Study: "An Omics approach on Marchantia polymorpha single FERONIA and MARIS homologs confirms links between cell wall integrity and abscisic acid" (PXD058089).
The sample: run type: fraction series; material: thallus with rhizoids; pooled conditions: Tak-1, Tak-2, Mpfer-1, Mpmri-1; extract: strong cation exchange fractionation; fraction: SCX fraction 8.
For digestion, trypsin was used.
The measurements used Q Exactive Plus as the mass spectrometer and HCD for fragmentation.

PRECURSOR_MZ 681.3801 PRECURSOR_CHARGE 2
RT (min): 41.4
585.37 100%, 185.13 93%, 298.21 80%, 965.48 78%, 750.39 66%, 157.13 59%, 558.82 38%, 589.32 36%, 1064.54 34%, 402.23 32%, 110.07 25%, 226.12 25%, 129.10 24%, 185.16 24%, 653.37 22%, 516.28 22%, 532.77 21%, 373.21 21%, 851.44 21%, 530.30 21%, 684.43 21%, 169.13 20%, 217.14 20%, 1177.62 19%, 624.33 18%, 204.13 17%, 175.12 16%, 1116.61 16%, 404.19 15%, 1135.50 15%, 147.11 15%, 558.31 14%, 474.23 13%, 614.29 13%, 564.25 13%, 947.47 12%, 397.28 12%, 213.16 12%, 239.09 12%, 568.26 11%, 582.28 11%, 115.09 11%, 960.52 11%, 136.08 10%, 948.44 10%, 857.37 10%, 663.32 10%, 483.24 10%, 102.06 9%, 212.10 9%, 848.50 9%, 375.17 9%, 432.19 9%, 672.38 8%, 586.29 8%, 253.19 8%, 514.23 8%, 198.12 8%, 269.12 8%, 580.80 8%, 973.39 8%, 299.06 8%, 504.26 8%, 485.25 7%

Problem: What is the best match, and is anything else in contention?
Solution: AILVNTPHNPTGK
How sure: very high, 99%
Alternative assignments: none

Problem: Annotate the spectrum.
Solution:
* 185.13 = b2
* 298.21 = b3
* 965.48 = y9
* 750.39 = y7
* 157.13 = a2
* 589.32 = y11^2
* 1064.54 = y10
* 402.23 = y4
* 110.07 = Imm-H
* 129.10 = y1-18
* 185.16 = int. LV-28
* 516.28 = y5
* 532.77 = y10^2
* 851.44 = y8
* 1177.62 = y11
* 204.13 = y2
* 147.11 = y1
* 474.23 = y9-18^2
* 947.47 = y9-18
* 397.28 = b4
* 213.16 = int. LV
* 960.52 = b9
* 948.44 = y9-17
* 483.24 = y9^2
* 212.10 = int. NP
* 672.38 = parent-18^2
* 580.80 = y11-17^2

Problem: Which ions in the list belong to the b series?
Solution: b2, b3, b4 and b9.

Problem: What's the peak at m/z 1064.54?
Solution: m/z 1064.54 is y10: the last 10 residues (VNTPHNPTGK), charge 1+.